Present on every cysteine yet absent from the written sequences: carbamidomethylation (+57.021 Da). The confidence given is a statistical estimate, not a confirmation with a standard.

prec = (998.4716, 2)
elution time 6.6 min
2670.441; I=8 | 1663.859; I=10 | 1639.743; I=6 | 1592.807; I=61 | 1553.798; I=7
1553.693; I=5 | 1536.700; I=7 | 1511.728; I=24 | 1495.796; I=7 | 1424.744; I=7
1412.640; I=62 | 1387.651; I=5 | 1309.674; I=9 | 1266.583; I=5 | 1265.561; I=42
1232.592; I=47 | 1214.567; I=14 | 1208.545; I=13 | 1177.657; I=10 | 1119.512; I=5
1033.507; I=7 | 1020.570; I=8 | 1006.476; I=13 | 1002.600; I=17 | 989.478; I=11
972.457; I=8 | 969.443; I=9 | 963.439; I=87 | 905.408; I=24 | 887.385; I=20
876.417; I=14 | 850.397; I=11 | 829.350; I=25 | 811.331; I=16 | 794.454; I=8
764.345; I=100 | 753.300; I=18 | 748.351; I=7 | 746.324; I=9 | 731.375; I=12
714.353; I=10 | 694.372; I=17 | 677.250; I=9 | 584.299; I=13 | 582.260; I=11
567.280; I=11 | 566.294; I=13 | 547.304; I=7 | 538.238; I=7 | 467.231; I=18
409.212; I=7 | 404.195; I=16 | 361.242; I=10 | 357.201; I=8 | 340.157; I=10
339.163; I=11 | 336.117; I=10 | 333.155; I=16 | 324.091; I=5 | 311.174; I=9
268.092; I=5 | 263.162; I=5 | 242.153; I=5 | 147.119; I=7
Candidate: ENIQVFGW[Oxidation]EIPEEDFK (confidence 0.90)
Calculated mass: 1994.9262 Da | Backbone bonds with an ion: 9 of 15
Fragment assignments: 409.212: y3; 764.345: y6; 1006.476: y8; 1208.545: y9; 1265.561: y10; 1412.640: y11; 1511.728: y12; 1639.743: y13; 584.299: b5; 731.375: b6; 1119.512: b9; 1232.592: b10; 746.324: y6-H2O; 339.163: b3-H2O; 340.157: b3-NH3; 467.231: b4-H2O; 566.294: b5-H2O; 567.280: b5-NH3; 714.353: b6-NH3; 972.457: b8-H2O; 1214.567: b10-H2O; 989.478: precursor-H2O^2

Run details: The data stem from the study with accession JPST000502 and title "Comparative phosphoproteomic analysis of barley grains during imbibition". Recorded for this sample: organism: Hordeum vulgare; strain: Golden Promise; material: embryo; extract: phosphopeptide enrichment (HAMMOC, titania). Digestion of the proteins employed trypsin. What were the spectra measured on? TripleTOF 5600.